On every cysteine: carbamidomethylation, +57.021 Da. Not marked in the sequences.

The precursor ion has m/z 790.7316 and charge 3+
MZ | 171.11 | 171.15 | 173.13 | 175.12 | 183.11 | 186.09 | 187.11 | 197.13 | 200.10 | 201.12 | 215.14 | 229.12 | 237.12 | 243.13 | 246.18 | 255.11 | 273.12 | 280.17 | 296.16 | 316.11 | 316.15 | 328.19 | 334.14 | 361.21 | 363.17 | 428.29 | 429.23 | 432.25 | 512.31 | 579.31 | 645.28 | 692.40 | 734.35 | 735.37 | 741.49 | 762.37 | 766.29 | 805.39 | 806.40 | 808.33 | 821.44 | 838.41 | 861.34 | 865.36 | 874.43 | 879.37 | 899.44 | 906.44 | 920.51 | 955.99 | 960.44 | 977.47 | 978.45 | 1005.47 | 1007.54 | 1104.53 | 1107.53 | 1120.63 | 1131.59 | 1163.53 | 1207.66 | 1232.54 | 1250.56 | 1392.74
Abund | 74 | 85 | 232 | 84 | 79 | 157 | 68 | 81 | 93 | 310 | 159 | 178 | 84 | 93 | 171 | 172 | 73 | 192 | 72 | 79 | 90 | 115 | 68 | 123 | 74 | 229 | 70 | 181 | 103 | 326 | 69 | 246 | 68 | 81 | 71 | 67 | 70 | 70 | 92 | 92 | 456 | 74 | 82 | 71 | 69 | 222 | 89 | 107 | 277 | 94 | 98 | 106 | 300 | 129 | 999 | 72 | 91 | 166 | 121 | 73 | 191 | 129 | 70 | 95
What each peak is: y2 +VK = 246.18, y3 +D = 361.21, y4 +A = 432.25, y5 +F = 579.31, y6 +I = 692.40, y7 +E = 821.44, y8 +V = 920.51, y9 +S = 1007.54, y10 +I = 1120.63, y11 +S = 1207.66, y13 +GQ = 1392.74, b2 +LS = 201.12, b6 = 645.28, b7 +Y = 808.33, b8 +A = 879.37, b9 +V = 978.45, b11 +GQ = 1163.53, b12 +S = 1250.56, b2-H2O = 183.11, b9-H2O = 960.44, b12-H2O = 1232.54, a2 = 173.13, int(AV) = 171.11, int(GQ) = 186.09, int(SV) = 187.11, int(EI-CO) = 215.14, int(VE) = 229.12, int(EI) = 243.13, int(GQS-H2O) = 255.11, int(GQS) = 273.12, int(EGE) = 316.11, int(SVE) = 316.15, int(FAD) = 334.14, int(ISVE) = 429.23
Suggested sequence: LSEGEEYAVGQSISVEIFADVK (0.99)
PTMs: none; Molecular formula: C105H164N24O38; Calculated monoisotopic mass: 2369.1638 Da; Intensity explained: 69%; Source protein: Large ribosomal subunit protein uL3 (rplC, Q7MYF1); Protein positions: 84-105; Observed mass: 2369.173 Da; Stretches of unproven order: L1-S2, E3-E6, G10-Q11, V21-K22

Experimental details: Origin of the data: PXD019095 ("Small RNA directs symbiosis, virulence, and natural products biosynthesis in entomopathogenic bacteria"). The biological source of the sample is Photorhabdus laumondii. The study examines how the Hfq-dependent small RNA ArcZ controls specialized metabolite production in entomopathogenic bacteria by base-pairing with the mRNA of the repressor HexA. Label-free proteomics of bacterial cell pellets was used alongside transcriptomics to describe the regulon. The sample was digested using trypsin. Acquisition instrument: Q Exactive.